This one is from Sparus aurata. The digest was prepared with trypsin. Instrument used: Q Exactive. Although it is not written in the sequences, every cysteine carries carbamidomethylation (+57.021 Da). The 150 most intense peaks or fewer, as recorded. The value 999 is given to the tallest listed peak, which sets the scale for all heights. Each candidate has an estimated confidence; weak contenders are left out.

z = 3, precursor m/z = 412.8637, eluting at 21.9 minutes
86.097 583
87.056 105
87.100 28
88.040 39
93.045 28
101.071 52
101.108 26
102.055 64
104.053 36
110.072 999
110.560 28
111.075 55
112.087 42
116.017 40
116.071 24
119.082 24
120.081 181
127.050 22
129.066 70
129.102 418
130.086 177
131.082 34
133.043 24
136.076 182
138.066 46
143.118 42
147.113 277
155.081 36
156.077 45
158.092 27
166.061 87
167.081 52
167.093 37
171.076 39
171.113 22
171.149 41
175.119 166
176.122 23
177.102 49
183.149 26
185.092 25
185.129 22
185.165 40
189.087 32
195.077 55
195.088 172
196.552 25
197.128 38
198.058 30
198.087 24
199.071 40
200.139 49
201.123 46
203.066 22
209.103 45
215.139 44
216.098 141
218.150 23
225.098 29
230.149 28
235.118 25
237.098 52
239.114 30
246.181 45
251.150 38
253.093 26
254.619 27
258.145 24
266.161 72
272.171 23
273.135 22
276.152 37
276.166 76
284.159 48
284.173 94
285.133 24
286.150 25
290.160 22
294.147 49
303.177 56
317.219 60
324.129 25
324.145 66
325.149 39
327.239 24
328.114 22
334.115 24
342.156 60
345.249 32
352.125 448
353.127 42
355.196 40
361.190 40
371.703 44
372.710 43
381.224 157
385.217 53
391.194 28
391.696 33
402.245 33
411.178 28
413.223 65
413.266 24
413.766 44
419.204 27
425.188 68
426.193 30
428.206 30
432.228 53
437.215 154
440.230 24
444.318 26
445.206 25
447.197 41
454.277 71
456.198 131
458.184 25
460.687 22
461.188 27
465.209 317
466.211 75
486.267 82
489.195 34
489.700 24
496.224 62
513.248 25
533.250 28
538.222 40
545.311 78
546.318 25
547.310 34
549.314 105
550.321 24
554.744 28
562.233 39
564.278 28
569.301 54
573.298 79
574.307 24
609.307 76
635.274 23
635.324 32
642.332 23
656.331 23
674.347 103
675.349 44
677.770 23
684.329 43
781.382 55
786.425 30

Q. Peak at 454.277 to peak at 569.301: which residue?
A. The interval measures 115.024 and matches aspartate (D), residue mass 115.027.

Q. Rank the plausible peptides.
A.
  HGFNPDDHGLK (99%)

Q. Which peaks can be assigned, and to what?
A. 86.097 -> imm L/I | 87.056 -> imm N | 87.100 -> imm L/I isotope | 88.040 -> imm D | 101.108 -> imm K | 110.072 -> imm H | 111.075 -> imm H isotope | 120.081 -> imm F | 129.102 -> y1-H2O | 130.086 -> y1-NH3 | 147.113 -> y1 | 167.093 -> a2 | 195.088 -> b2 | 276.152 -> y5-H2O²⁺ | 317.219 -> y3 | 324.145 -> b3-H2O | 328.114 -> internal PDD | 342.156 -> b3 | 391.194 -> y7²⁺ | 428.206 -> a4 | 454.277 -> y4 | 456.198 -> b4 | 460.687 -> b8²⁺ | 489.195 -> b9²⁺ | 489.700 -> b9²⁺ isotope | 569.301 -> y5 | 635.274 -> internal PDDHGL | 684.329 -> y6 | 781.382 -> y7

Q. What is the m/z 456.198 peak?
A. m/z 456.198 = b4; the first 4 residues (HGFN), charge 1+.

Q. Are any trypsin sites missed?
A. No missed sites.

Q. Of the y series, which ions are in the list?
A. y1, y3, y4, y5, y6 and y7.